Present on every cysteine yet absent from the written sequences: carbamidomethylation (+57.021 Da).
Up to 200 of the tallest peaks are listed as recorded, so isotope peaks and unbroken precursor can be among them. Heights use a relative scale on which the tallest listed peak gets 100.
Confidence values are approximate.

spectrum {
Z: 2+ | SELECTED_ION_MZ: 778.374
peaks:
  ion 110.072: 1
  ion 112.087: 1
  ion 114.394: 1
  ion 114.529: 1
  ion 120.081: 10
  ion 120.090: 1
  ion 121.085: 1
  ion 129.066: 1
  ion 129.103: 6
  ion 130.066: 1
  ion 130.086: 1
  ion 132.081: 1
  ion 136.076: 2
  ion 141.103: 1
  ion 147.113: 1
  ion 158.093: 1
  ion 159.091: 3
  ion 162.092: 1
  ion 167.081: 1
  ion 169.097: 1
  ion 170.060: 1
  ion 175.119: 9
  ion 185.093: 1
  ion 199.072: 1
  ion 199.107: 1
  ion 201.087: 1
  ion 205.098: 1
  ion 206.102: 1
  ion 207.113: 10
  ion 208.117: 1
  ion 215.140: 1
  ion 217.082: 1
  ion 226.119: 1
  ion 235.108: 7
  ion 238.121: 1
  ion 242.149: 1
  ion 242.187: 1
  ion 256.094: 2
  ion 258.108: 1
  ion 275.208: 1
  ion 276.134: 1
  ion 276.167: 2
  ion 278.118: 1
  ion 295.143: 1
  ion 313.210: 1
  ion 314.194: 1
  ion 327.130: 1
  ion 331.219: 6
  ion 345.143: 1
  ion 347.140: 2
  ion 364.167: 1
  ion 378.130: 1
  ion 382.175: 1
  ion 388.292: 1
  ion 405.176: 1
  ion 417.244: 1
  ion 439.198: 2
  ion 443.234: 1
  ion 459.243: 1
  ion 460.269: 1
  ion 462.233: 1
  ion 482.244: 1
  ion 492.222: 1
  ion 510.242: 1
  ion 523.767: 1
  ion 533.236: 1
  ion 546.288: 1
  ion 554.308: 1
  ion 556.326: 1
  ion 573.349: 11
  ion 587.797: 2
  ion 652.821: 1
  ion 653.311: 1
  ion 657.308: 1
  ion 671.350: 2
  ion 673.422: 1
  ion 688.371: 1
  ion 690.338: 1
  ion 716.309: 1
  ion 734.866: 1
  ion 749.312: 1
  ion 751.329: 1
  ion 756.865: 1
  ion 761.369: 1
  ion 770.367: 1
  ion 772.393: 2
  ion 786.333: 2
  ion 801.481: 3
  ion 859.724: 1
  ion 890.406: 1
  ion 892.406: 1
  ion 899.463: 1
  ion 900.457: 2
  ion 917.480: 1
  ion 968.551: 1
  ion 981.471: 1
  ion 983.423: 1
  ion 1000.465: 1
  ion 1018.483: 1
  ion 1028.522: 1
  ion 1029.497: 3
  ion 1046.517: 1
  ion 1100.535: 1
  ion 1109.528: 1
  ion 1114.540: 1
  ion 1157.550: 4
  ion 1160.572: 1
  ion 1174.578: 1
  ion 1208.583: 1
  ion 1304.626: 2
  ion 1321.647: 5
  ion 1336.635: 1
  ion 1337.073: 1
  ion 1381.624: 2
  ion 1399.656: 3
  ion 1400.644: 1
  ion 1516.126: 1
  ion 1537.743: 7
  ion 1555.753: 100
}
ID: SFFGAEQTDIERR (very likely, 90%)
Chemical formula: C67H102N20O23 | Monoisotopic mass: 1554.7427 Da | Source protein: Aldo-keto reductase ausK (BJF96_g7746, A0A2J8ES32) | Residues: 261-273 | Organism: Verticillium dahliae | Order not fixed by the main ion series: Q7-T8
Interpreted peaks: y1 175.119 | y2 331.219 | y3 460.269 | y4 573.349 | y5 688.371 | y7 917.480 | y7^2 459.243 | y8 1046.517 | y8^2 523.767 | y10 1174.578 | y10^2 587.797 | y11 1321.647 | y12^2 734.866 | b2 235.108 | b3 382.175 | b4 439.198 | b5 510.242 | b9 983.423 | b12 1381.624 | y1-NH3 158.093 | y2-H2O 313.210 | y2-NH3 314.194 | y3-NH3 443.234 | y4-NH3 556.326 | y5-NH3 671.350 | y6-NH3 772.393 | y7-H2O 899.463 | y7-NH3 900.457 | y8-H2O 1028.522 | y8-NH3 1029.497 | y9-NH3 1100.535 | y10-NH3 1157.550 | y11-NH3 1304.626 | y11-NH3^2 652.821 | b3-H2O 364.167 | b5-H2O 492.222 | b7-H2O 749.312 | a2 207.113 | a5 482.244 | precursor 1555.753 | int GAE 258.108 | int FGA 276.134 | int QTD-H2O 327.130 | int QTD 345.143 | int FGAE 405.176 | immonium R-NH3 112.087 | immonium F 120.081 | immonium F 13C 121.085 | a2 13C 208.117

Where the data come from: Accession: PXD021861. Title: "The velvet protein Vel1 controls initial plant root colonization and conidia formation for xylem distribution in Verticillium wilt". Organism(s): Verticillium dahliae JR2. The study characterises the four velvet proteins of the plant-pathogenic fungus Verticillium dahliae (Vel1, Vel2, Vel3, Vos1) in development, secondary metabolism and tomato infection. For the proteomics part, GFP-tagged velvet proteins were affinity-purified from vegetative mycelium with GFP-Trap beads and compared with free GFP and wild-type controls to find interaction partners. Experimental condition: strain: JR2; material: mycelium; medium: potato dextrose medium; time: 72 h growth; extract: GFP-Trap affinity pull-down. The sample was digested using trypsin. Analysis was carried out on Q Exactive HF. These are deconvoluted peaks, so an ion of higher charge, the precursor included, can appear at its 1+ m/z.